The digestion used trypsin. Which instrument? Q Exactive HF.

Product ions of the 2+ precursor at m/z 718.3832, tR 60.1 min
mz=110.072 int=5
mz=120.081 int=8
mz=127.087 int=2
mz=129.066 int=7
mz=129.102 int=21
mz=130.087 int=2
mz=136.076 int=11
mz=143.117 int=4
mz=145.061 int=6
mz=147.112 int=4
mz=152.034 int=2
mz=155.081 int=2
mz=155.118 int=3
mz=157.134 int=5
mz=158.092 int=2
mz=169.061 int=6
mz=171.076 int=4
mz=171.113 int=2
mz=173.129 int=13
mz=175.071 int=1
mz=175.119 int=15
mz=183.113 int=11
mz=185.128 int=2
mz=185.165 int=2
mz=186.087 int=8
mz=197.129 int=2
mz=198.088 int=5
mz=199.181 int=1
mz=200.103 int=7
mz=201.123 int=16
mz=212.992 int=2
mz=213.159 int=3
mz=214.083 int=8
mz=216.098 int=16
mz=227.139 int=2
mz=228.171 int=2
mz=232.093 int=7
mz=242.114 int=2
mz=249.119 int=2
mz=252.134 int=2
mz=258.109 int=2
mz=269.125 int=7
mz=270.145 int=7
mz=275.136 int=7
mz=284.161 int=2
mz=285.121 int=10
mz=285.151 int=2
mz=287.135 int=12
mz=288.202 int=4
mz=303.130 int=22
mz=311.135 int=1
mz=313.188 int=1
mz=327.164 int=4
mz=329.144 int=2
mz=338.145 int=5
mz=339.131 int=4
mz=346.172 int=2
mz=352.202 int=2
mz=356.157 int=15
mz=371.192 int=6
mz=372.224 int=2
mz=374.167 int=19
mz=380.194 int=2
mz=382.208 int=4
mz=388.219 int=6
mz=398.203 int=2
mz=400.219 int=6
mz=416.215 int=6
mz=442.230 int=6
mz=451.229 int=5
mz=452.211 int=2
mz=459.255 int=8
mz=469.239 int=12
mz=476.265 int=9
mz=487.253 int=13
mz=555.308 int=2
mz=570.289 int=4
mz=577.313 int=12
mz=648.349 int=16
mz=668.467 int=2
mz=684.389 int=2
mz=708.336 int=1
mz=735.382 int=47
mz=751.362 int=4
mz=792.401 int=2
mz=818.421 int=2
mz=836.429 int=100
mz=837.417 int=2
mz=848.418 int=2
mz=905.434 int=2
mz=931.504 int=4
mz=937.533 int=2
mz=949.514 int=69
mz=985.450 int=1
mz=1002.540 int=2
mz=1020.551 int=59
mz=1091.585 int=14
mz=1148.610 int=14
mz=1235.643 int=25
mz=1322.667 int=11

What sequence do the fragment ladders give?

From precursor m/z 718.3832 and charge 2+, the neutral mass comes to 1434.752 Da.

From the C-terminus, the y series, with water plus one proton (19.018) as its origin:
y1 175.119: +156.101 = R
y2 288.202: +113.083 = L/I
y4 476.265: +188.063 = a mass that would fit G + M, or S + T
y5 577.313: +101.048 = T
y6 648.349: +71.036 = A
y7 735.382: +87.033 = S
y8 836.429: +101.047 = T
y9 949.514: +113.085 = L/I
y10 1020.551: +71.037 = A
y11 1091.585: +71.034 = A
y12 1148.610: +57.025 = G
y13 1235.643: +87.033 = S
y14 1322.667: +87.024 = S
From the last y ion to the intact peptide (MH+): 113.09 = L/I

The b series goes from the N-terminus, and its starting value is a proton (1.007):
b2 201.123: +200.116 = a mass that would fit L/I + S, or T + V
b? 416.215: +215.092 = a mass that would fit N + T, or Q + S
b? 487.253: +71.038 = A

Sequence with mass gaps: LSSGAALTSAT<188.063>LR. Read L as L or I.

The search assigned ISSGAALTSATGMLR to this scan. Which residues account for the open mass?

GM weighs 188.062, for the gap of 188.063.
Peptide mass: 1434.750 Da (calculated).

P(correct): 99%
Fragment ions: 175.119 (y1) | 288.202 (y2) | 476.265 (y4) | 577.313 (y5) | 648.349 (y6) | 735.382 (y7) | 836.429 (y8) | 949.514 (y9) | 1020.551 (y10) | 1091.585 (y11) | 1148.610 (y12) | 1235.643 (y13) | 1322.667 (y14) | 201.123 (b2) | 416.215 (b5) | 487.253 (b6) | 158.092 (y1-NH3) | 818.421 (y8-H2O) | 931.504 (y9-H2O) | 1002.540 (y10-H2O) | 183.113 (b2-H2O) | 270.145 (b3-H2O) | 327.164 (b4-H2O) | 398.203 (b5-H2O) | 469.239 (b6-H2O) | 173.129 (a2) | 388.219 (a5) | 459.255 (a6) | 129.066 (internal GA) | 145.061 (internal SG) | 157.134 (internal AL-CO) | 175.071 (internal SS) | 185.128 (internal AL) | 198.088 (internal SGA-H2O) | 200.103 (internal GAA) | 214.083 (internal SSG-H2O) | 216.098 (internal SGA) | 232.093 (internal SSG) | 287.135 (internal SGAA) | 303.130 (internal SSGA) | 313.188 (internal GAAL)